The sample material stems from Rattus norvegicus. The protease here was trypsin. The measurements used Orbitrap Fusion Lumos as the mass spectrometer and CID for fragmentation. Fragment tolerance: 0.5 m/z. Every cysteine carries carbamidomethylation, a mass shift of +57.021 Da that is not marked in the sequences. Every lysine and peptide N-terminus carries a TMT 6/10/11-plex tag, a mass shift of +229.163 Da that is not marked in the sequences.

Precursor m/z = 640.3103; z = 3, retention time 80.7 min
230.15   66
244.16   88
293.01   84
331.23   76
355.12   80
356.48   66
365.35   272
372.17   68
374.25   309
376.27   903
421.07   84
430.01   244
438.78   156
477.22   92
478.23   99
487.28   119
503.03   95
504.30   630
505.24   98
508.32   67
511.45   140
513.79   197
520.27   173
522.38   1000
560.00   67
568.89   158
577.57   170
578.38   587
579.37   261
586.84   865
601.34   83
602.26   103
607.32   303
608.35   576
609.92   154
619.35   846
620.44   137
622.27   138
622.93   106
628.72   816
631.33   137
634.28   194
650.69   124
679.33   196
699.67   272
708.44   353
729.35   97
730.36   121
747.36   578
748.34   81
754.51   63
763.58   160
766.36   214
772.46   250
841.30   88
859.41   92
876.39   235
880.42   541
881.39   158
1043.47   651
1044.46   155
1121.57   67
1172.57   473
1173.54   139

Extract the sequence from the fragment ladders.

Converting the precursor at m/z 640.3103 (3+) to neutral mass gives 1917.909 Da.

The y series is read from the C-terminus and starts from water plus a proton (19.018):
y1 376.27: +357.25 = K(+229.16)
y2 504.30: +128.03 = Q
y3 619.35: +115.05 = D
y4 747.36: +128.01 = Q
y5 876.39: +129.03 = E
From the last y ion up to MH+: 1042.53 = a gap of unknown composition

Series: b; read from: N-terminus; start: a proton (1.007):
b2 477.22: +476.21 = a gap that may be C(+57.02) + S, after taking off the terminal +229.16 (this step gives no order)
b3 578.38: +101.16 = T
b4 679.33: +100.95 = T
b5 766.36: +87.03 = S
b6 880.42: +114.06 = N
b7 1043.47: +163.05 = Y
b8 1172.57: +129.10 = E

Result: {476.21}TTSNYEQDQK, incomplete where a mass is shown.

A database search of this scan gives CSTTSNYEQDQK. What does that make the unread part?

(+229.16)-C(+57.02)S weighs 476.226, for the gap of 476.21.
Calculated mass 1917.914 Da; observed 1917.909 Da.

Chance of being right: 99%
Assignments: y1 (376.27), y2 (504.30), y3 (619.35), y4 (747.36), y4++ (374.25), y5 (876.39), y5++ (438.78), y6++ (520.27), y7++ (577.57), b2 (477.22), b3 (578.38), b4 (679.33), b5 (766.36), b6 (880.42), b7 (1043.47), b7++ (522.38), b8 (1172.57), b8++ (586.84), b9++ (650.69), b10++ (708.44), b11++ (772.46), y2-NH3 (487.28), y3-H2O (601.34), y4-NH3 (730.36), y5-NH3 (859.41), y6-H2O++ (511.45), parent-H2O+++ (634.28), y2 isotope (505.24), b3 isotope (579.37), y3 isotope (620.44), b6 isotope (881.39), b7 isotope (1044.46), b8 isotope (1173.54)